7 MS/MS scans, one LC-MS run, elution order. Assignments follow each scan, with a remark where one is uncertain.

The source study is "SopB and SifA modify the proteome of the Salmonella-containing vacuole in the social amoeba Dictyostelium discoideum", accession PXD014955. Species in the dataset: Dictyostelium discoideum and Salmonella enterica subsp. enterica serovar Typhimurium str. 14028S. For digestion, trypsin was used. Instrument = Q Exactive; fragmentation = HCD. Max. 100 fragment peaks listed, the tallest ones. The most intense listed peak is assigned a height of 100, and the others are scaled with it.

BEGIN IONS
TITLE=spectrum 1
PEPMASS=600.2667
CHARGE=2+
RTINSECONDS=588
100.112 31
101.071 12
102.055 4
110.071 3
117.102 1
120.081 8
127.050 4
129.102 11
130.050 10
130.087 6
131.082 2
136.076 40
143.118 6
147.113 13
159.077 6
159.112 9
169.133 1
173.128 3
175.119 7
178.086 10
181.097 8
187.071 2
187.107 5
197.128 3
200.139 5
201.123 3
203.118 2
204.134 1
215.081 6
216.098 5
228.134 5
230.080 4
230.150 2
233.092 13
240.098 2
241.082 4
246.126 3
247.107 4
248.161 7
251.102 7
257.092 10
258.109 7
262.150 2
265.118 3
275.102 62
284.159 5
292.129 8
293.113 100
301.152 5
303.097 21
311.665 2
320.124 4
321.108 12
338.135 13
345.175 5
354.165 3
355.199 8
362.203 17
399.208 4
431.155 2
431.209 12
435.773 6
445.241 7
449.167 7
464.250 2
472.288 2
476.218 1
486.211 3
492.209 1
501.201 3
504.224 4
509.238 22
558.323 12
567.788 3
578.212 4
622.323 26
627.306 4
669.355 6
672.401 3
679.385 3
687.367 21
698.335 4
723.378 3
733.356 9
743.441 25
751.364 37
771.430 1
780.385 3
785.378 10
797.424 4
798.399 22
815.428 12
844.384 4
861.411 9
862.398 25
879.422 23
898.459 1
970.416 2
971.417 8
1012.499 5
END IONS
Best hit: [Formyl]-EYQELM[Oxidation]NTK
Confidence in the match: 0.85
Labelled peaks:
147.113: y(1)
248.161: y(2)
362.203: y(3)
509.238: y(4)
622.323: y(5)
311.665: y(5)++
751.364: y(6)
879.422: y(7)
321.108: b(2)
449.167: b(3)
578.212: b(4)
129.102: y(1)-H2O
130.087: y(1)-NH3
230.150: y(2)-H2O
345.175: y(3)-NH3
445.241: y(4)-CH4SO
492.209: y(4)-NH3
558.323: y(5)-CH4SO
687.367: y(6)-CH4SO
733.356: y(6)-H2O
815.428: y(7)-CH4SO
861.411: y(7)-H2O
862.398: y(7)-NH3
431.209: y(7)-H2O++
303.097: b(2)-H2O
431.155: b(3)-H2O
130.050: a(1)
293.113: a(2)
216.098: internal-NT
240.098: internal-QE-H2O
258.109: internal-QE
292.129: internal-YQ
476.218: internal-LM[Oxidation]NT
101.071: Q immonium
102.055: E immonium
136.076: Y immonium

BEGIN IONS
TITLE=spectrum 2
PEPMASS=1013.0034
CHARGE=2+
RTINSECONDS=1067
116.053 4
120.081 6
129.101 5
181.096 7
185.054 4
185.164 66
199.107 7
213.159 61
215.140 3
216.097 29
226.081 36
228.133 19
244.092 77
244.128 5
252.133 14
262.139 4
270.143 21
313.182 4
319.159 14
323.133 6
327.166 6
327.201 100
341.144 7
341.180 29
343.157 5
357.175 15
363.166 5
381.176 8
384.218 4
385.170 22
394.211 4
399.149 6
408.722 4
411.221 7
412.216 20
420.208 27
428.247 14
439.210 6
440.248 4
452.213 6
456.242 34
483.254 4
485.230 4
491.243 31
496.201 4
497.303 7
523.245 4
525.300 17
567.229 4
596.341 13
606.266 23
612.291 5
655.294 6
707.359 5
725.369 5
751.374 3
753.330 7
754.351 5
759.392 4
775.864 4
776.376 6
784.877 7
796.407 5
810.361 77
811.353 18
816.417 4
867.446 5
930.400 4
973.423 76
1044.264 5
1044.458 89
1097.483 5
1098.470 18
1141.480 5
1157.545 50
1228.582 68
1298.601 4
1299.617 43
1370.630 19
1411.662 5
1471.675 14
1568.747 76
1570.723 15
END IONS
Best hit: VINEPTAAALAYGFDATGDK picked at isotope +1
Confidence in the match: 0.99
Labelled peaks:
262.139: y(2)
319.159: y(3)
420.208: y(4)
491.243: y(5)
606.266: y(6)
753.330: y(7)
810.361: y(8)
973.423: y(9)
1044.458: y(10)
1157.545: y(11)
1228.582: y(12)
1299.617: y(13)
1568.747: y(16)
784.877: y(16)++
213.159: b(2)
327.201: b(3)
456.242: b(4)
725.369: b(7)
796.407: b(8)
867.446: b(9)
129.101: y(1)-H2O
244.128: y(2)-H2O
775.864: y(16)-H2O++
776.376: y(16)-NH3++
439.210: b(4)-NH3
707.359: b(7)-H2O
185.164: a(2)
428.247: a(4)
181.096: internal-PT-H2O
199.107: internal-PT
216.097: internal-NE-CO
226.081: internal-NE-H2O
228.133: internal-IN
244.092: internal-NE
252.133: internal-PTA-H2O
270.143: internal-PTA
323.133: internal-NEP-H2O
341.144: internal-NEP
341.180: internal-PTAA
357.175: internal-INE
412.216: internal-PTAAA
525.300: internal-PTAAAL
120.081: F immonium

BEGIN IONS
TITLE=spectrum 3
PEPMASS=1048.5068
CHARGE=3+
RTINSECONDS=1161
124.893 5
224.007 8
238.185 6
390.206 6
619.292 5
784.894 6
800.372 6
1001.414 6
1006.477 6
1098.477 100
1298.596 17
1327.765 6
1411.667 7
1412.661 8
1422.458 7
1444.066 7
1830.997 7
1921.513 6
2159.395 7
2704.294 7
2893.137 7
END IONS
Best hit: M[Oxidation]KETAETNLGGPVTDAVITVPAYFDDSQR picked at isotope +2
Confidence in the match: 0.60
Labelled peaks:
390.206: y(3)
1001.414: y(8)
1098.477: y(9)
1298.596: y(11)
1411.667: y(12)
1412.661: y(12) isotope

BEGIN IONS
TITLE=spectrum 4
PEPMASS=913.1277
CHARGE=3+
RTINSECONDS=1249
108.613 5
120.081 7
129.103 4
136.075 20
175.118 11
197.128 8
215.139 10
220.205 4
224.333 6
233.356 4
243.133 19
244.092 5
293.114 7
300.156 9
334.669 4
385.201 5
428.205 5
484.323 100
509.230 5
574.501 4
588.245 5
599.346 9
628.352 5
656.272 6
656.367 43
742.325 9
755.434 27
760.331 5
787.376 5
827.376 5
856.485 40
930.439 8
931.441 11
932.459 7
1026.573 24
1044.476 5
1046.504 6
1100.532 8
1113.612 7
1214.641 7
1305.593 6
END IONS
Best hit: LEEDTATIQVYEETSGLTVGDPVLR picked at isotope +2
Confidence in the match: 0.90
Labelled peaks:
175.118: y(1)
484.323: y(4)
599.346: y(5)
656.367: y(6)
755.434: y(7)
856.485: y(8)
1026.573: y(10)
1113.612: y(11)
1214.641: y(12)
243.133: b(2)
588.245: b(5)
760.331: b(7)
1100.532: b(10)
742.325: b(7)-H2O
215.139: a(2)
197.128: internal-PV
293.114: internal-YE
136.075: Y immonium

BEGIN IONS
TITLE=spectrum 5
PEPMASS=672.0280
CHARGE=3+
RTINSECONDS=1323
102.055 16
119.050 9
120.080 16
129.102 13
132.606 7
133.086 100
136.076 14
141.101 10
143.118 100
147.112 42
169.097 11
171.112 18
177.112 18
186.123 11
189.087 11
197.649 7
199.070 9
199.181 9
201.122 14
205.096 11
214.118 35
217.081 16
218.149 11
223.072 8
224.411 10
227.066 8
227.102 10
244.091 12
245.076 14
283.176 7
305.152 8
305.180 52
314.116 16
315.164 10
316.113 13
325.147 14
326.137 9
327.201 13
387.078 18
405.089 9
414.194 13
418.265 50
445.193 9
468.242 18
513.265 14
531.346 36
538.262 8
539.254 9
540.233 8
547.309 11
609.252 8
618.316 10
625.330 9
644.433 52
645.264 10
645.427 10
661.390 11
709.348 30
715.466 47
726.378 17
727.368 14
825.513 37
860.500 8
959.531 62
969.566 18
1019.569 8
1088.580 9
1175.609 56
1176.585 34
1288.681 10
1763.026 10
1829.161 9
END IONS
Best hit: GIQN[Deamidated]VNVLSEDEALLLSAK
Confidence in the match: 0.50
Competing matches: GIQ[Deamidated]NVNVLSEDEALLLSAK, 0.50
Labelled peaks for the first candidate:
147.112: y(1)
218.149: y(2)
305.180: y(3)
418.265: y(4)
531.346: y(5)
644.433: y(6)
715.466: y(7)
959.531: y(9)
1088.580: y(10)
1175.609: y(11)
1288.681: y(12)
171.112: b(2)
414.194: b(4)
513.265: b(5)
726.378: b(7)
129.102: y(1)-H2O
201.122: y(2)-NH3
709.348: b(7)-NH3
143.118: a(2)
186.123: internal-VN-CO
189.087: internal-SE-CO
199.070: internal-SE-H2O
214.118: internal-VN
217.081: internal-SE
227.066: internal-ED-H2O
244.091: internal-QN[Deamidated]
245.076: internal-ED
316.113: internal-DEA
327.201: internal-NVL
445.193: internal-LSED
102.055: E immonium

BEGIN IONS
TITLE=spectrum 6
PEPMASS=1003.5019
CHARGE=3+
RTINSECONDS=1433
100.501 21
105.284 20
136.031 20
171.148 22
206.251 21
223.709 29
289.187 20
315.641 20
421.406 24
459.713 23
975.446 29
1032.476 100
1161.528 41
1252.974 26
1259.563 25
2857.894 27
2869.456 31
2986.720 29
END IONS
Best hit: VVESNSLAQSNEILTFLEGSDEQLNAAK picked at isotope +2
Confidence in the match: 0.45
Competing matches: VVESN[Deamidated]SLAQSNEILTFLEGSDEQLNAAK picked at isotope +1, 0.05
Labelled peaks for the first candidate:
289.187: y(3)
1032.476: y(10)
1161.528: y(11)
171.148: a(2)

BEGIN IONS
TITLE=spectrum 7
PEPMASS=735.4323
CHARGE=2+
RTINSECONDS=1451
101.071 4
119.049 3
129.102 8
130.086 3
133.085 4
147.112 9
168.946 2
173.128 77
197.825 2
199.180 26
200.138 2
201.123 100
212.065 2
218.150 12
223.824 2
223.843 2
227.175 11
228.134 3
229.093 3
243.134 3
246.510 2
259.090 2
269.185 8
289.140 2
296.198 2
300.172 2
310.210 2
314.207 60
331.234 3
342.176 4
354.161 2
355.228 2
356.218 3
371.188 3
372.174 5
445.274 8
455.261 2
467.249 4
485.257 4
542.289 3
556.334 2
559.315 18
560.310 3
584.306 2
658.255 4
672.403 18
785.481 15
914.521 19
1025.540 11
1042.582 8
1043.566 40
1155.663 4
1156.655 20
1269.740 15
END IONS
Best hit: TVLIQ[Deamidated]ELINNIAK
Confidence in the match: 0.99
Labelled peaks:
147.112: y(1)
218.150: y(2)
331.234: y(3)
445.274: y(4)
559.315: y(5)
672.403: y(6)
785.481: y(7)
914.521: y(8)
1043.566: y(9)
1156.655: y(10)
1269.740: y(11)
201.123: b(2)
314.207: b(3)
556.334: b(5)
129.102: y(1)-H2O
130.086: y(1)-NH3
200.138: y(2)-H2O
542.289: y(5)-NH3
296.198: b(3)-H2O
173.128: a(2)
199.180: internal-LI-CO
227.175: internal-LI
228.134: internal-IN
229.093: internal-NN
243.134: internal-IQ[Deamidated]
259.090: internal-Q[Deamidated]E
342.176: internal-INN
356.218: internal-LIQ[Deamidated]
372.174: internal-IQ[Deamidated]E
455.261: internal-LINN
485.257: internal-LIQ[Deamidated]E